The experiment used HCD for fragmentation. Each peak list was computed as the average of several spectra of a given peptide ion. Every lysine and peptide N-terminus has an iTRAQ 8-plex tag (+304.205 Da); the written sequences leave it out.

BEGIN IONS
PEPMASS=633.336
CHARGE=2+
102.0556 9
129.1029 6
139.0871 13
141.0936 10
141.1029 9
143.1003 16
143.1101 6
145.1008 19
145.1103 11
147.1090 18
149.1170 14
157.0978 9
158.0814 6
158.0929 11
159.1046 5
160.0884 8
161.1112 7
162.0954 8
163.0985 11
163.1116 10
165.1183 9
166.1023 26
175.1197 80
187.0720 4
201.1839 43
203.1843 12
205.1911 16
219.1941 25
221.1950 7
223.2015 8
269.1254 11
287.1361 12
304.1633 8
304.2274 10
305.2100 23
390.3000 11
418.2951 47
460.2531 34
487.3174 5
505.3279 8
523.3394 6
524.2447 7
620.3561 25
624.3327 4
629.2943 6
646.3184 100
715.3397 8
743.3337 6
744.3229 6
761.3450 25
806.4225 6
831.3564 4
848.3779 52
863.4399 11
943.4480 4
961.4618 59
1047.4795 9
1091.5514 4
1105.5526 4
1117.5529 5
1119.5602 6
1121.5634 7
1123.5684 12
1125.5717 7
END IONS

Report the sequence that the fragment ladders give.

Neutral mass 1264.657 Da (precursor m/z 633.336, 2+).

Reading the y ions from the C-terminus, with water plus a proton (19.018) as the start:
y1 175.1197: +156.1019 = R
y2 304.1633: +129.0436 = E
y 460.2531: +156.0898 = tentatively R, or G + V, order unknown
y 646.3184: +186.0653 = tentatively W, or A + D, or E + G, order unknown
y 761.3450: +115.0266 = maybe D
y 848.3779: +87.0329 = S
Whole peptide (MH+) minus the last y ion: 417.29 = L/I with the terminal +304.21

The b series is read from the N-terminus and starts from a proton (1.007):
b1 418.2951: +417.2878 = L/I with the terminal +304.21
b2 505.3279: +87.0328 = S
b3 620.3561: +115.0282 = maybe D
b 806.4225: +186.0664 = tentatively W, or A + D, or E + G, order unknown
b 863.4399: +57.0174 = G
b 1091.5514: +228.1115 = tentatively D + L/I, or E + V, or M + P, order unknown
Final b -> MH+ less water: 156.10 = R

Given the precursor mass, the b ion at 863.4399 and the y ion at 304.1633 break bonds that are 99.07 apart: V

Sequence with mass gaps: LS[115.0282 Da][186.0664 Da]GVER. I and L are not distinguished.

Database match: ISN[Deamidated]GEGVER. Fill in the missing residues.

115.0282 = N[Deamidated] (calculated 115.027)
186.0664 = GE (calculated 186.064)
Calculated mass 1264.657 Da; observed 1264.657 Da.

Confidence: near certain
Ions assigned: E immonium at 102.0556 | GV-CO internal at 129.1029 | GV internal at 157.0978 | y1-NH3 at 158.0929 | y1 at 175.1197 | GE internal at 187.0720 | y2-NH3 at 287.1361 | y2 at 304.1633 | whole tag at 305.2100 | a1 at 390.3000 | b1 at 418.2951 | y4 at 460.2531 | b2-H2O at 487.3174 | b2 at 505.3279 | b3 at 620.3561 | prec-H2O++ at 624.3327 | y6-NH3 at 629.2943 | y6 at 646.3184 | y7-H2O at 743.3337 | y7-NH3 at 744.3229 | y7 at 761.3450 | b5 at 806.4225 | y8-NH3 at 831.3564 | y8 at 848.3779 | b6 at 863.4399 | b8 at 1091.5514